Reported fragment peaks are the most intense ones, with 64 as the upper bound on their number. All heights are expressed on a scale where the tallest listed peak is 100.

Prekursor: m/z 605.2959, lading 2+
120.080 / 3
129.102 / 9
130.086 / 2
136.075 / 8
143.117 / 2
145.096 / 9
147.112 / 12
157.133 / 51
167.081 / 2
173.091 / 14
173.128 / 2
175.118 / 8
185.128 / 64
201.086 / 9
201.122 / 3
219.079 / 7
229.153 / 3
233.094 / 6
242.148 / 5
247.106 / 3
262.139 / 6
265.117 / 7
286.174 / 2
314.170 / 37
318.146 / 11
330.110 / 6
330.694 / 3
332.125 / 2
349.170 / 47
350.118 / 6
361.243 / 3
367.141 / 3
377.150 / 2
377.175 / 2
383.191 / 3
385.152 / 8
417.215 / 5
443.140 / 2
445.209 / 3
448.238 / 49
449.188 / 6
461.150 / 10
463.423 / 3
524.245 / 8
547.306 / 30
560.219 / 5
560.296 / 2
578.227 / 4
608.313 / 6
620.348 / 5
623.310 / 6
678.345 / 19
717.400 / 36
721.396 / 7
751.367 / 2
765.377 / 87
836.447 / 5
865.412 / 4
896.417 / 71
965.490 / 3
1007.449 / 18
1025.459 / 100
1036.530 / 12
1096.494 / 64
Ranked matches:
#1 LAEMSMVVSDK	near certain, 99%
Formula: C50H88N12O18S2
Monoisotopic mass: 1208.5781 Da
Error: -0.7 ppm
Intensity explained: 78%
Measured neutral mass: 1208.577 Da
Interpreted peaks:
y1-H2O	129.102
y1-NH3	130.086
y1	147.112
a2	157.133
internal AE-CO	173.091
b2	185.128
internal AE	201.086
internal MS	219.079
y2	262.139
a3	286.174
b3	314.170
internal SMV	318.146
internal AEM	332.125
y3	349.170
internal MSM	350.118
y7++	383.191
a4	417.215
b4	445.209
y4	448.238
internal MSMV	449.188
y5	547.306
y6	678.345
y7	765.377
y8	896.417
y9-H2O	1007.449
y9	1025.459
y10	1096.494

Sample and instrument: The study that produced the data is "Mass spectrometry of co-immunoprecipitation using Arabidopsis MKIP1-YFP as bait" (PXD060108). Origin (species): Arabidopsis thaliana. Recorded for this sample: strain: Col-0; extract: anti-YFP co-immunoprecipitate. The proteins had been digested by trypsin. MS instrument: Q Exactive. The peak lists were processed by MaxQuant, which moves fragments of known charge to their 1+ m/z.